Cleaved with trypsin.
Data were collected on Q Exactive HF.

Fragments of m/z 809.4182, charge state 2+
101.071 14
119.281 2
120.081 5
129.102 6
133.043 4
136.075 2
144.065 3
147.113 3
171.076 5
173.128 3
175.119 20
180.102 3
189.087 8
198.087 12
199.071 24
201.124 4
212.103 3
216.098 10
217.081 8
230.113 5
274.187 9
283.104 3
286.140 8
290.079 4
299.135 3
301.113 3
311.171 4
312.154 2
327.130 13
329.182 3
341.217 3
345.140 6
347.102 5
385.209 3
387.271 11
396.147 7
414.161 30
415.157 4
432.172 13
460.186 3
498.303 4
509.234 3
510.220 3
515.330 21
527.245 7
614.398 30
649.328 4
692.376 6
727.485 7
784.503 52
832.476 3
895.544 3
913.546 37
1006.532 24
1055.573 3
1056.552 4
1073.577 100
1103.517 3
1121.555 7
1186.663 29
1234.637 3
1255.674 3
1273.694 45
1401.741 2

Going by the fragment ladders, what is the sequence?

The neutral mass calculated from the precursor m/z 809.4182 and charge 2+ is 1616.822 Da.

Starting from water plus a proton (19.018), the y series reads from the C-terminus:
y1 175.119: +156.101 = R
y2 274.187: +99.068 = V
y3 387.271: +113.084 = L/I
y4 515.330: +128.059 = Q
y5 614.398: +99.068 = V
y6 727.485: +113.087 = L/I
y7 784.503: +57.018 = G
y8 913.546: +129.043 = E
y9 1073.577: +160.031 = C(+57.02)
y10 1186.663: +113.086 = L/I
y11 1273.694: +87.031 = S
y12 1401.741: +128.047 = Q
Spacing between the final y ion and MH+: 216.09 = a gap that fits D + T, or E + S (order open)

b series (read from the N-terminus; start 1.007, a proton):
b2 217.081: +216.074 = a gap that fits D + T, or E + S (order open)
b3 345.140: +128.059 = Q
b4 432.172: +87.032 = S

These singly charged ions give only part of the sequence: [216.074]QSLC[Carbamidomethyl]EGLVQLVR. Each L may be isoleucine.

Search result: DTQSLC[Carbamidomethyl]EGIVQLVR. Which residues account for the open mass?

DT weighs 216.075, for the gap of 216.074.
Whole peptide: calculated 1616.819 Da, measured 1616.822.

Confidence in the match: near certain
Fragment assignments: {"y1": 175.119, "y2": 274.187, "y3": 387.271, "y4": 515.330, "y5": 614.398, "y6": 727.485, "y7": 784.503, "y8": 913.546, "y9": 1073.577, "y10": 1186.663, "y11": 1273.694, "y12": 1401.741, "b2": 217.081, "b3": 345.140, "b4": 432.172, "y4-NH3": 498.303, "y8-H2O": 895.544, "y9-H2O": 1055.573, "y9-NH3": 1056.552, "y11-H2O": 1255.674, "y12-H2O++": 692.376, "b2-H2O": 199.071, "b3-H2O": 327.130, "b4-H2O": 414.161, "b5-H2O": 527.245, "a2": 189.087, "internal-SL-CO": 173.128, "internal-QS-H2O": 198.087, "internal-SL": 201.124, "internal-TQ-H2O": 212.103, "internal-QS": 216.098, "internal-TQ": 230.113, "internal-C[Carbamidomethyl]E": 290.079, "internal-QSL-H2O": 311.171, "internal-QSL": 329.182, "internal-IVQ": 341.217, "internal-C[Carbamidomethyl]EG": 347.102, "internal-LC[Carbamidomethyl]EG": 460.186, "Q immonium": 101.071, "C(cam) immonium": 133.043}